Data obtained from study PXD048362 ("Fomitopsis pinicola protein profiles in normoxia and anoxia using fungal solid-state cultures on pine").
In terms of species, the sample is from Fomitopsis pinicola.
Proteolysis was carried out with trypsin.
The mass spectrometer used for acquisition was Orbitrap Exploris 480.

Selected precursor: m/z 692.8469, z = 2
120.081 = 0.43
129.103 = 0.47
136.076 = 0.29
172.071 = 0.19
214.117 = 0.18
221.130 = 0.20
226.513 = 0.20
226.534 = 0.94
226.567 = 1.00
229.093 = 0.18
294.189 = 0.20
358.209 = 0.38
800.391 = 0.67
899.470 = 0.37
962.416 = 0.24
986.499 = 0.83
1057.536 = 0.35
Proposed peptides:
1. VGGNASVTEFFTR | 90%
Modifications: none; Error: +0.7 ppm; Intensity explained: 52%; Observed mass: 1383.679 Da
Peak annotations: imm(F) = 120.081, a_2 = 129.103, int(GN) = 172.071, b_3 = 214.117, int(GGN) = 229.093, y_6 = 800.391, y_7 = 899.470, y_8 = 986.499, y_9 = 1057.536